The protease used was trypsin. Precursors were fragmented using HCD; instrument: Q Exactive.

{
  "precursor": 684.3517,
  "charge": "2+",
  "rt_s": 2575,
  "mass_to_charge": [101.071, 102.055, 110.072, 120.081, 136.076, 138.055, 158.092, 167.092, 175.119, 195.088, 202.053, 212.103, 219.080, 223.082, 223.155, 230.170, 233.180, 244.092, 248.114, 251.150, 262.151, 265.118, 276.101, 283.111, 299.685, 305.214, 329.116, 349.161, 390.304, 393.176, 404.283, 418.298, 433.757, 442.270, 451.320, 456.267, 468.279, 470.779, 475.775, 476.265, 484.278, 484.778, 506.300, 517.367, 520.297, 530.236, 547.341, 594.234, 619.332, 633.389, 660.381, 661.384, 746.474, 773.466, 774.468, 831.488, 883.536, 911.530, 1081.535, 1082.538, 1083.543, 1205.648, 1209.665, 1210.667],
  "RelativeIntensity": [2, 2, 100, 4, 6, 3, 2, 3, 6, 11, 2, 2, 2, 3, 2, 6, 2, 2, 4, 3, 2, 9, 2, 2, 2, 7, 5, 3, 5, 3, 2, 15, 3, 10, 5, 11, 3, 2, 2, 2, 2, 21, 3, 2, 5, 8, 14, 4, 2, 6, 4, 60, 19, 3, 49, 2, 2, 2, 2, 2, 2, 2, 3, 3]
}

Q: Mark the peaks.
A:
- y(2), 329.116
- y(5), 594.234
- b(1), 418.298
- b(2), 547.341
- b(3), 661.384
- b(4), 774.468
- b(5), 911.530
- b(5)^2, 456.267
- b(6)^2, 484.778
- b(7)^2, 520.297
- y(2)-CH4SO, 265.118
- y(4)-CH4SO, 393.176
- y(5)-CH4SO, 530.236
- b(6)-H2O^2, 475.775
- b(6)-NH3^2, 476.265
- a(1), 390.304
- a(3), 633.389
- a(4), 746.474
- a(5), 883.536
- int. HG-CO, 167.092
- int. HG, 195.088
- int. AM[Oxidation], 219.080
- int. LH-CO, 223.155
- int. EN, 244.092
- int. LH, 251.150
- int. GAM[Oxidation], 276.101
- immonium E, 102.055
- immonium H, 110.072
- immonium Y, 136.076
- whole tag, 305.214

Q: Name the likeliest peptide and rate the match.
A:
* [TMTpro]-LENLHGAM[Oxidation]Y 0.99

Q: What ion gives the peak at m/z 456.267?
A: m/z 456.267 is b(5)^2: the first 5 residues (LENLH), charge 2+.

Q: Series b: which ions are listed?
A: b1, b2, b3, b4, b5, b6 and b7.